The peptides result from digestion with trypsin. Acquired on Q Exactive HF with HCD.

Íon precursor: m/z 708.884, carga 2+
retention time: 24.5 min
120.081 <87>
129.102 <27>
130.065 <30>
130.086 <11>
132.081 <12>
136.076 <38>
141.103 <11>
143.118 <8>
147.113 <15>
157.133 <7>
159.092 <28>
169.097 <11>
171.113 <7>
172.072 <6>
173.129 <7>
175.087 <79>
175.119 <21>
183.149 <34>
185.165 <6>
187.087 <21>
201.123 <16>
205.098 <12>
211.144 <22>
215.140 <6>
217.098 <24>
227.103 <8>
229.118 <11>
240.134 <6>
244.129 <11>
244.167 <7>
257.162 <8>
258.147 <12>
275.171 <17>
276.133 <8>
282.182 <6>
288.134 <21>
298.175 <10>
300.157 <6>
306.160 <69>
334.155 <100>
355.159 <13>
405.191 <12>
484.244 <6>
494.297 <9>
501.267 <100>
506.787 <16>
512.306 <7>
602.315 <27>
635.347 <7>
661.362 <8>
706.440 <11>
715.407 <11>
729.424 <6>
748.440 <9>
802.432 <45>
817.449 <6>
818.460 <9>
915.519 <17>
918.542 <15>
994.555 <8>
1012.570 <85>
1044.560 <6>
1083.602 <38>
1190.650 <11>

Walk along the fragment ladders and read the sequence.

The neutral mass is 1415.753 Da for the 2+ precursor at m/z 708.884.

y series, C-terminal end first, starting from the mass of water plus a proton (19.018):
y1 147.113: +128.095 = K
y2 275.171: +128.058 = Q
y4 501.267: +226.096 = a gap (could be E + P, in either order)
y5 602.315: +101.048 = T
y6 715.407: +113.092 = L/I
y7 802.432: +87.025 = S
y8 915.519: +113.087 = L/I
y9 1012.570: +97.051 = P
y10 1083.602: +71.032 = A
From the final y ion to the full peptide (MH+): 333.16 = a gap (could be F + W, in either order)

The b ladder begins at 1.007 (a proton) and is read from the N-terminus:
b2 334.155: +333.148 = a gap (could be F + W, in either order)
b3 405.191: +71.036 = A

The steps fix (333.148 Da)APLSLT(226.096 Da)QK, where a mass stands for residues that they leave open. Read L as L or I.

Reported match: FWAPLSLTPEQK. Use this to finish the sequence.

The gap of 333.148 is FW, calculated 333.148.
The gap of 226.096 is PE, calculated 226.095.
The peptide's calculated mass is 1415.745 Da.

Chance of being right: 99%
Fragment annotation: immonium F = 120.081, y1-H2O+ = 129.102, y1-NH3+ = 130.086, int AP-CO = 141.103, y1+ = 147.113, immonium W = 159.092, int AP = 169.097, int LS-CO = 173.129, int PL-CO = 183.149, int LS = 201.123, int PL = 211.144, int LT = 215.140, int PE = 227.103, y2-H2O+ = 257.162, y2-NH3+ = 258.147, y2+ = 275.171, int APL = 282.182, int PLS = 298.175, a2+ = 306.160, b2+ = 334.155, int PEQ = 355.159, b3+ = 405.191, y4+ = 501.267, y9++ = 506.787, int PLSLT = 512.306, y5+ = 602.315, y11++ = 635.347, y6+ = 715.407, y7+ = 802.432, y8+ = 915.519, y9-H2O+ = 994.555, y9+ = 1012.570, y10+ = 1083.602